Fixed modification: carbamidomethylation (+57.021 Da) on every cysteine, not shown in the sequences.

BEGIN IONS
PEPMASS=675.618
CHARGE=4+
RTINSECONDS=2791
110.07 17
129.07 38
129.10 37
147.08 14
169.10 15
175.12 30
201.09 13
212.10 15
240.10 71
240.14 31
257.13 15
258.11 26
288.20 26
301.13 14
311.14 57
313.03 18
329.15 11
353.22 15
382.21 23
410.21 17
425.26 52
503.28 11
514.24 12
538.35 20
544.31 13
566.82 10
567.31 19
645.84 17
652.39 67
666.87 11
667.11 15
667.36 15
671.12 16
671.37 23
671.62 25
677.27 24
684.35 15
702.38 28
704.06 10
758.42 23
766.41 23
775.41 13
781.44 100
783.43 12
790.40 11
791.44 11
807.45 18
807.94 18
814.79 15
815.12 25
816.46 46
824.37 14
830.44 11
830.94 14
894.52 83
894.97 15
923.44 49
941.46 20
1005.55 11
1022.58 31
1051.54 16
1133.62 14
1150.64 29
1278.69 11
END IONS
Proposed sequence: EQAVYHNVKPAALQQQLENIHLR (near certain)
PTMs: none
Formula: C119H191N37O35
Explained intensity: 77%
Cleavages seen: 14 of 22
Observed mass: 2698.443 Da
Annotation: [(110.07, "H immonium"), (169.10, "internal PA"), (175.12, "y1+"), (240.10, "b2-H2O+"), (240.14, "internal PAA"), (257.13, "internal QQ"), (258.11, "b2+"), (288.20, "y2+"), (301.13, "internal YH"), (311.14, "b3-H2O+"), (329.15, "b3+"), (353.22, "internal PAAL"), (382.21, "y6-H2O++"), (410.21, "b4-H2O+"), (425.26, "y3+"), (503.28, "y8-NH3++"), (514.24, "internal VYHN"), (538.35, "y4+"), (544.31, "y14+++"), (566.82, "y9-H2O++"), (567.31, "y9-NH3++"), (645.84, "b12-H2O++"), (652.39, "y5+"), (671.12, "prec-H2O++++"), (671.37, "prec-NH3++++"), (671.62, "prec-NH3++++ isotope"), (702.38, "b13-H2O++"), (766.41, "b14-H2O++"), (775.41, "b14++"), (781.44, "y6+"), (807.45, "y14-NH3++"), (814.79, "y21+++"), (815.12, "y21+++ isotope"), (824.37, "b7-H2O+"), (830.44, "b15-H2O++"), (830.94, "b15-H2O++ isotope"), (894.52, "y7+"), (894.97, "b16-NH3++"), (923.44, "b8-H2O+"), (941.46, "b8+"), (1005.55, "y8-NH3+"), (1022.58, "y8+"), (1051.54, "b9-H2O+"), (1133.62, "y9-NH3+"), (1150.64, "y9+"), (1278.69, "y10+")]

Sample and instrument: Species: Homo sapiens. Method used for fragmentation: HCD.